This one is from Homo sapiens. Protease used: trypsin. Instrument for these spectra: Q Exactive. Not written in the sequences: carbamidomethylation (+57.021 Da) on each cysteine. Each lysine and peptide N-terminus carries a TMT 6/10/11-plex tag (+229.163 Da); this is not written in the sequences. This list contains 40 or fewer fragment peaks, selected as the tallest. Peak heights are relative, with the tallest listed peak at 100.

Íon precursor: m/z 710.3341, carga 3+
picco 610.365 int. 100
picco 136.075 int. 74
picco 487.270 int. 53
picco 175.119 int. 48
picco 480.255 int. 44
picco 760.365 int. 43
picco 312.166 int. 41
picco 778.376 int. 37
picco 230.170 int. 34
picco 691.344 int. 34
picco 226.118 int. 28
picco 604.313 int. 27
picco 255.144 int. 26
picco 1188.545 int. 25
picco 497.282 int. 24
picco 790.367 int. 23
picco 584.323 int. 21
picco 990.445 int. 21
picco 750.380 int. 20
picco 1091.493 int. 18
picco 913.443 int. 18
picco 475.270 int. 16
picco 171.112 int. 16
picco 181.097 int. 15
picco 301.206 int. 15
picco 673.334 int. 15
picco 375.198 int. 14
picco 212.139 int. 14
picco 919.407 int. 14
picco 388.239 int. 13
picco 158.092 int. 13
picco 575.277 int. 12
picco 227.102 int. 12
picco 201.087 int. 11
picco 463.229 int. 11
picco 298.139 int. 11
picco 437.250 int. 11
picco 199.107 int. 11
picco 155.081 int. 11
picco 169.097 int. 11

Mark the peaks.
y1: 175.119
y3: 375.198
y5: 575.277
y7: 790.367
y8: 919.407
y9: 990.445
y10: 1091.493
y11: 1188.545
b1: 301.206
b2: 388.239
b3: 475.270
b4: 604.313
b5: 691.344
b6: 778.376
y1-NH3: 158.092
b5-H2O: 673.334
b6-H2O: 760.365
a6: 750.380
PT-CO internal: 171.112
PT-H2O internal: 181.097
PT internal: 199.107
AE internal: 201.087
Imm-Y: 136.075
tag ion: 230.170

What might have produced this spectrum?
ASSESSYPTAESQAEAER
ID confidence: high
Not ruled out: none found

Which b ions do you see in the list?
b1, b2, b3, b4, b5 and b6.

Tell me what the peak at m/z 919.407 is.
m/z 919.407 is labelled y8, which refers to the last 8 residues (ESQAEAER), charge 1+.

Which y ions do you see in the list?
y1, y3, y5, y7, y8, y9, y10 and y11.